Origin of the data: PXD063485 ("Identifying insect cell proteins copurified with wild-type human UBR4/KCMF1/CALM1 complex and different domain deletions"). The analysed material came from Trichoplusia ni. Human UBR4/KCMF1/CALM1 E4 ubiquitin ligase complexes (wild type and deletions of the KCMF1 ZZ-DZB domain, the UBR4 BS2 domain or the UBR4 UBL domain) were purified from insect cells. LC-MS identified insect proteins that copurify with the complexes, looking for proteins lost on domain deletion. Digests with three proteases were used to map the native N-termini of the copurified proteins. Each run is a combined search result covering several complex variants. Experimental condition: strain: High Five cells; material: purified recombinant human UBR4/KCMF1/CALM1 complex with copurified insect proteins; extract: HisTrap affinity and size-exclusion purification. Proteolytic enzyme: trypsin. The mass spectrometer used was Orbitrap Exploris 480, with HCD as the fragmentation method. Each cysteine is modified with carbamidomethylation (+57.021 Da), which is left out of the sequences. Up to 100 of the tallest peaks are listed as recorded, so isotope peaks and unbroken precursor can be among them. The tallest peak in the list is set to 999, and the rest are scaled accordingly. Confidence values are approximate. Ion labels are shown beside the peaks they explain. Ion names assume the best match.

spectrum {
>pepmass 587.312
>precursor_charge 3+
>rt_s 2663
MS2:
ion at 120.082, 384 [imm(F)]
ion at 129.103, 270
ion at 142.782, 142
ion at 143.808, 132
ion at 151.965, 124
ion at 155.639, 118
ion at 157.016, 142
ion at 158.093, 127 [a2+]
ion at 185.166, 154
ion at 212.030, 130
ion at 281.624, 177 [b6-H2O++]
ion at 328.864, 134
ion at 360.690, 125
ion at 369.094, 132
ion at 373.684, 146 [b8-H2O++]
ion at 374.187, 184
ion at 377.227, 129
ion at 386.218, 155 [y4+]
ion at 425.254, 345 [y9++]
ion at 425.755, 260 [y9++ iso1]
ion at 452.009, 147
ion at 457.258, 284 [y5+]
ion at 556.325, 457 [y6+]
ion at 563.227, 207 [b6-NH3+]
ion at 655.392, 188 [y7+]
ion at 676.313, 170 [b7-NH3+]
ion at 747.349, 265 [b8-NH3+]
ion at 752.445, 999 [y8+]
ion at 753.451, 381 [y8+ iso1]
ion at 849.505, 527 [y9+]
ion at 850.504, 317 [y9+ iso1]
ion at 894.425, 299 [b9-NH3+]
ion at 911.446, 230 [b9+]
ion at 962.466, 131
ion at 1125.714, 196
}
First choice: QGGAEHLAFPPVVAGGPR (confidence 90%)
Mods: none | Calculated monoisotopic mass: 1758.9166 Da | Matched intensity: 71% | Cleavages seen: 6 of 17 | Source protein: Xaa-Pro aminopeptidase 3 (LOC113494580, A0A7E5VKQ5) | Residues: 289-306 | Neutral mass: 1758.914 Da | Order not fixed by the main ion series: Q1-F9, G15-R18